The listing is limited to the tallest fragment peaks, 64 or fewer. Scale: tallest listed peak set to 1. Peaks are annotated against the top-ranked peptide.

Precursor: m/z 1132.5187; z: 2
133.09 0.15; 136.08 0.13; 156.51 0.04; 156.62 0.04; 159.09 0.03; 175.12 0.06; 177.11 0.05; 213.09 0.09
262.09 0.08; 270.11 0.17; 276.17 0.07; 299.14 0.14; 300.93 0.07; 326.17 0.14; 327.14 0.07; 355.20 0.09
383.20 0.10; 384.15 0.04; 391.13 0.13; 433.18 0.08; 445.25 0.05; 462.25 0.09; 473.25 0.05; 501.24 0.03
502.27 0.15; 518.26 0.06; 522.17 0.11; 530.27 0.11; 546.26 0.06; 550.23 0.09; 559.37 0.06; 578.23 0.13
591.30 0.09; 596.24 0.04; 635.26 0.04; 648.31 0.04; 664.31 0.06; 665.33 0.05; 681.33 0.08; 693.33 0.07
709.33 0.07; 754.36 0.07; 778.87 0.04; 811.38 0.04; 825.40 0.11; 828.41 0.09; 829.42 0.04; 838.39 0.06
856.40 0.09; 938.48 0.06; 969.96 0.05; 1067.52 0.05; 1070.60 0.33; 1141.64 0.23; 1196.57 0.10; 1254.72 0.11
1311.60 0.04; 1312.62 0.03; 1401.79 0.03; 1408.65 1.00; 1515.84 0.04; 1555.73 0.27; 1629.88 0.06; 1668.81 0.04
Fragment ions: 175.12 is y1+ | 276.17 is y2+ | 462.25 is y3+ | 591.30 is y4+ | 754.36 is y5+ | 825.40 is y6+ | 938.48 is y7+ | 1067.52 is y8+ | 1196.57 is y9+ | 1311.60 is y10+ | 1408.65 is y11+ | 1555.73 is y12+ | 1668.81 is y13+ | 327.14 is b2+ | 596.24 is b5+ | 709.33 is b6+ | 856.40 is b7+ | 578.23 is b5-H2O+ | 838.39 is b7-H2O+ | 299.14 is a2+ | 681.33 is a6+ | 828.41 is a7+ | 213.09 is internal PD | 270.11 is internal GPD | 326.17 is internal PDL | 383.20 is internal GPDL | 433.18 is internal YGPD | 473.25 is internal PDLF | 550.23 is internal AYEW | 136.08 is imm Y | 159.09 is imm W
Hits:
- YYGPDLFPDEEIAYEWTR: 90%
Formula: C107H142N22O33
Calculated mass: 2263.0110 Da
Precursor mass error: +5.2 ppm
Explained intensity: 59%
Backbone bonds with an ion: 14 of 17
Stretches of unproven order: G3-D5

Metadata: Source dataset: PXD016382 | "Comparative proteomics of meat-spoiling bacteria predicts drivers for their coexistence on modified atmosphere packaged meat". Sample conditions: material: bacterial cells; medium: meat simulation medium; time: exponential growth phase. Digestion protease: trypsin. Data were collected with HCD fragmentation on Q Exactive HF-X.